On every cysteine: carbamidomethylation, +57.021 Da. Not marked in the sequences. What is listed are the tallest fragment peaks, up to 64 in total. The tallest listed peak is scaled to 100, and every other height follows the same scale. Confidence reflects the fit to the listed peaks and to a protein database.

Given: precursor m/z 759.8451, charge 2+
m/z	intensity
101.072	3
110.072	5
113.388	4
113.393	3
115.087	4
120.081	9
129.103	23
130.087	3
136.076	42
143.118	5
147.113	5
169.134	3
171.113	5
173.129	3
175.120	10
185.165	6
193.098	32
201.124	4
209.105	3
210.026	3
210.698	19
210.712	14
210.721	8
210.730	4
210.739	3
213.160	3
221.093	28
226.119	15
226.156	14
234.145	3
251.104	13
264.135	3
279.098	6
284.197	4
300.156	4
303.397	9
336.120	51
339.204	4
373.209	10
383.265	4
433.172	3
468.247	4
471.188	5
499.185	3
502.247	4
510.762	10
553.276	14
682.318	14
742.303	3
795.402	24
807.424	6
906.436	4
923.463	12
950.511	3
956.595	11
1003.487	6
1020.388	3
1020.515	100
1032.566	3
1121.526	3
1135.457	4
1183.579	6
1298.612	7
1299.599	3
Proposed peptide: GYDYPQLESYQR (prob. 90%)
PTMs: none; Chemical formula: C68H95N17O23; Mass error: -2.0 ppm; Explained intensity: 64%; Bond coverage: 8 of 11; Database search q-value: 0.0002; Organism: Drosophila melanogaster; Measured neutral mass: 1517.676 Da
Ions assigned: y1 (175.120) | y4 (553.276) | y5 (682.318) | y6 (795.402) | y7 (923.463) | y8 (1020.515) | y8^2 (510.762) | y9 (1183.579) | y10 (1298.612) | b2 (221.093) | b3 (336.120) | b4 (499.185) | y7-NH3 (906.436) | y8-NH3 (1003.487) | y8-NH3^2 (502.247) | a2 (193.098) | a4 (471.188) | int. PQ (226.119) | int. SY (251.104) | int. YD (279.098) | int. PQL (339.204) | int. PQLE (468.247) | Q immonium (101.072) | Y immonium (136.076)

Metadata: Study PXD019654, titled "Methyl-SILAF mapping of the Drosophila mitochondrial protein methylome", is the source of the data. The sample was obtained from Drosophila melanogaster. Digestion of the proteins employed trypsin. MS2 fragmentation method: HCD.